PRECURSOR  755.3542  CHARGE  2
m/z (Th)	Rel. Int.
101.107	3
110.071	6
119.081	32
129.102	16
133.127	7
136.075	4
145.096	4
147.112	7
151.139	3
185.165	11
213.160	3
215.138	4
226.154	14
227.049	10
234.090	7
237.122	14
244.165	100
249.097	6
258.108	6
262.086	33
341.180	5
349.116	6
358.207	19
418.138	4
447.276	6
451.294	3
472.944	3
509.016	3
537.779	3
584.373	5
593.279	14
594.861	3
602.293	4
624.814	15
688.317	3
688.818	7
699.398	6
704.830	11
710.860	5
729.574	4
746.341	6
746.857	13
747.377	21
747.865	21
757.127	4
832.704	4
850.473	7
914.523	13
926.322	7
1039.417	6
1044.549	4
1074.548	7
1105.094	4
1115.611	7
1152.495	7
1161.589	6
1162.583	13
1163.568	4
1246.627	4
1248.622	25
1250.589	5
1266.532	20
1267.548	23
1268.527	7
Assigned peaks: Imm-K (101.107); y1-H2O (129.102); y1 (147.112); y2-H2O (226.154); a2 (234.090); y2 (244.165); b2 (262.086); y3-NH3 (341.180); b3 (349.116); y3 (358.207); b4-H2O (418.138); y9²⁺ (537.779); y5 (584.373); y11²⁺ (624.814); y6 (699.398); y12²⁺ (704.830); parent-H2O²⁺ (746.341); y8 (914.523); b8 (926.322); b9 (1039.417); y9 (1074.548); b10 (1152.495); y10 (1161.589); y11 (1248.622); b11 (1266.532)
Top candidate: TC[Carbamidomethyl]SSC[Carbamidomethyl]SKDILNPK
Estimated probability: 0.99
Chemical formula: C60H104N18O23S2 | Bonds covered: 11 of 12 | From protein: Zinc finger MYM-type protein 4 (ZMYM4, Q5VZL5) | Measured neutral mass: 1508.694 Da

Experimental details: The sample was obtained from Homo sapiens. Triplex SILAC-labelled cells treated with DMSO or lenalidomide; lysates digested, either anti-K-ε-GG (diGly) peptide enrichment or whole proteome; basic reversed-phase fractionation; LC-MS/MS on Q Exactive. The sample: extract: whole proteome; method: triplex SILAC (light/medium/heavy), basic reversed-phase fractionation, Q Exactive; silac mix: light lenalidomide 1 uM, medium lenalidomide 10 uM, heavy DMSO; fraction: 16. Peptides were produced with trypsin as the protease. Precursors were fragmented using HCD.